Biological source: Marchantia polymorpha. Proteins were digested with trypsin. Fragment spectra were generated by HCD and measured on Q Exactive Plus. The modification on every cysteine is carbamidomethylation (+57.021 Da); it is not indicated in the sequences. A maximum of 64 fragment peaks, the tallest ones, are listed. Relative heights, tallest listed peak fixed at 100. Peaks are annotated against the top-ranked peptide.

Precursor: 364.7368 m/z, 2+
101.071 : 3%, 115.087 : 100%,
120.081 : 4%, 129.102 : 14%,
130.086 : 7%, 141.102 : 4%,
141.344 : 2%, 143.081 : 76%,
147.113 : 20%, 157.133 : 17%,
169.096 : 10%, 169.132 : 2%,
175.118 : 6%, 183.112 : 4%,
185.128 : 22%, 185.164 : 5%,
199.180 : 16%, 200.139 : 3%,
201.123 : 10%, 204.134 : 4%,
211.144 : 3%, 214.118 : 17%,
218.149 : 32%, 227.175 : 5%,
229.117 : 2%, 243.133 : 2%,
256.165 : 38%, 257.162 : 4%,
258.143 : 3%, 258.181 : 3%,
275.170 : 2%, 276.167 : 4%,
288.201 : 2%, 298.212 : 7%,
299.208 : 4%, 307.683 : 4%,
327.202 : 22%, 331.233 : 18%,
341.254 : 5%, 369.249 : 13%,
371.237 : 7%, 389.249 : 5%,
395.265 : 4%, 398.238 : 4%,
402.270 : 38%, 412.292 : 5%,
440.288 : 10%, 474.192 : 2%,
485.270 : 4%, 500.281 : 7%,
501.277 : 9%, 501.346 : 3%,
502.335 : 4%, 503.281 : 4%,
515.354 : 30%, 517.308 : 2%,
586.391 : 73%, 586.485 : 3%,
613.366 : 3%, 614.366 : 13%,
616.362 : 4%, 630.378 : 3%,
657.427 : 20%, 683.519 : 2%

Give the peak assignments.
[(147.113, "y(1) +K"), (218.149, "y(2) +A"), (331.233, "y(3) +L"), (402.270, "y(4) +A"), (515.354, "y(5) +L"), (258.181, "y(5)++"), (586.391, "y(6) +A"), (657.427, "y(7) +A"), (143.081, "b(2) +AA"), (214.118, "b(3) +A"), (327.202, "b(4) +L"), (398.238, "b(5) +A"), (129.102, "y(1)-H2O"), (130.086, "y(1)-NH3"), (200.139, "y(2)-H2O"), (201.123, "y(2)-NH3"), (115.087, "a(2)"), (299.208, "a(4)"), (157.133, "int(AL-CO)"), (185.128, "int(AL)"), (256.165, "int(AAL)"), (298.212, "int(LAL)"), (369.249, "int(ALAL)")]

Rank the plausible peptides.
AAALALAK, 0.99